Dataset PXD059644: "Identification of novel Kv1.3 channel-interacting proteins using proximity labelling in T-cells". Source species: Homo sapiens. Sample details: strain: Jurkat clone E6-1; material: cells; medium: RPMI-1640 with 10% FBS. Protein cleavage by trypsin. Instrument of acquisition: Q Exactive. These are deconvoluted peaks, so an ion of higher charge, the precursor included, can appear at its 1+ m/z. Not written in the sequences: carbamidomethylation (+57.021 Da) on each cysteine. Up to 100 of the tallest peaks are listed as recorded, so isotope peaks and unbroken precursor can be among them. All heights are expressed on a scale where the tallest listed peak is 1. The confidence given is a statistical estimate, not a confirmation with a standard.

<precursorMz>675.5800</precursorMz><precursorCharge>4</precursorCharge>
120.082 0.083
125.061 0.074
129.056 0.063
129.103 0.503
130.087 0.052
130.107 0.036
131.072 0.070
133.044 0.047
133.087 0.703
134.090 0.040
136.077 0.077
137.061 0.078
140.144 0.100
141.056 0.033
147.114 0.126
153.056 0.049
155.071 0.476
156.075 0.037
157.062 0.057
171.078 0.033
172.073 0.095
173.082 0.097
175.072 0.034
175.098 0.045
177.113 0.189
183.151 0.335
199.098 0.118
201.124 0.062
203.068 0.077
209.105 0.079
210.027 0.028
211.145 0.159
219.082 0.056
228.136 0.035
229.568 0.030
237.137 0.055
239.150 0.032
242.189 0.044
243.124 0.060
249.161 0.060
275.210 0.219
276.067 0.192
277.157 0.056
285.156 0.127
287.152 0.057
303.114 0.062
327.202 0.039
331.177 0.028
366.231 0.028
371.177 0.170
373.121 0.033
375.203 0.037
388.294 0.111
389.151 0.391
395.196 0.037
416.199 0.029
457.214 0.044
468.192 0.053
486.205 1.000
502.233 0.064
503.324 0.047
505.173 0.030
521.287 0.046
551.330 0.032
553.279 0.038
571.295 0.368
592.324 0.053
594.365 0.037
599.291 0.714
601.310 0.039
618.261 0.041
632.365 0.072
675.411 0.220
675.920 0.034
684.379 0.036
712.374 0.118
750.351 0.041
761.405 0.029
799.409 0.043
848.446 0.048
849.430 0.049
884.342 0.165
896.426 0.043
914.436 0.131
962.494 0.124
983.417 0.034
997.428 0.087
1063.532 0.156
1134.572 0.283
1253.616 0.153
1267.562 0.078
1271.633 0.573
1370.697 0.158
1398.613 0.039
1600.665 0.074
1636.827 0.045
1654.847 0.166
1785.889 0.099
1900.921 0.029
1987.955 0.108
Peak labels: 147.114 y1, 275.210 y2, 388.294 y3, 503.324 y4, 632.365 y5, 761.405 y6, 848.446 y7, 962.494 y8, 1063.532 y9, 1134.572 y10, 1271.633 y11, 1370.697 y12, 1654.847 y15, 1785.889 y16, 1900.921 y17, 1987.955 y18, 211.145 b2, 371.177 b3, 486.205 b4, 599.291 b5, 712.374 b6, 799.409 b7, 914.436 b8, 129.103 y1-H2O, 130.087 y1-NH3, 1253.616 y11-H2O, 1636.827 y15-H2O, 468.192 b4-H2O, 896.426 b8-H2O, 183.151 a2, 571.295 a5, 684.379 a6, 172.073 internal GN, 175.072 internal SD-CO, 201.124 internal IS, 203.068 internal SD, 209.105 internal HA, 228.136 internal NL, 237.137 internal VH, 242.189 internal IK, 276.067 internal CD, 285.156 internal GNL, 303.114 internal MGN, 327.202 internal NLV, 389.151 internal ICD, 416.199 internal MGNL, 133.044 imm C(cam), 130.107 y1-H2O M+1
Ranked matches:
1. PICDLISDMGNLVHATNSEEDIKK (99%)
PTMs: only the fixed ones; Mass error: -1.2 ppm; Share of listed intensity explained: 65%; Organism: Homo sapiens; Stretches of unproven order: P1-I2, G10-L12